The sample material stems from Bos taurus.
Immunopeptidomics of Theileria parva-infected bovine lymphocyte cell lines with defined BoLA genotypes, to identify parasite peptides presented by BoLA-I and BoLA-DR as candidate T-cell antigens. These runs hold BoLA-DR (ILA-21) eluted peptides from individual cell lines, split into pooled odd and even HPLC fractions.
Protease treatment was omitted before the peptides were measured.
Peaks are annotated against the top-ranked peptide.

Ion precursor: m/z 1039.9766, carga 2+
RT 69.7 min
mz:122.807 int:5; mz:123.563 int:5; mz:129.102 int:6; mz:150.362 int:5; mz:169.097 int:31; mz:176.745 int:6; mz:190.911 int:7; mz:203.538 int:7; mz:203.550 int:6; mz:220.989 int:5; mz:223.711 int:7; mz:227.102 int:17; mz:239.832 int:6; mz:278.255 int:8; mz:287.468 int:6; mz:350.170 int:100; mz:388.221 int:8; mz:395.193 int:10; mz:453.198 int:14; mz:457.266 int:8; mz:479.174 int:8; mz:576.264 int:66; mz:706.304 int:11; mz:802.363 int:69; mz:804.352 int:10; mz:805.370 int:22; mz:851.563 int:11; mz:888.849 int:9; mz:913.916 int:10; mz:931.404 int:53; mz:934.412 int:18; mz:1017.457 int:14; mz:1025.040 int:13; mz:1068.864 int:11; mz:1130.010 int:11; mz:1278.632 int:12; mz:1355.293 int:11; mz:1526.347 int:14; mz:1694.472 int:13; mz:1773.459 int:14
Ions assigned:
- y3, 350.170
- y5, 576.264
- y7, 802.363
- y8, 931.404
- b4, 479.174
- b6, 706.304
- b7, 805.370
- b8, 934.412
- b9-H2O, 1017.457
- int. PA, 169.097
- int. EP, 227.102
- int. PEPA, 395.193
- int. EPEP, 453.198
Interpretation: FSDEVQVETIEPEPEPAY
Estimated probability: 0.90
Formula: C93H135N19O35 | Error: +0.9 ppm | Cleavages seen: 8 of 17 | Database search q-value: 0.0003 | Organism: Bos taurus | Order not shown by the fragments: F1-E4, V5-Q6, T9-I10, P12-E13, P14-E15, P16-Y18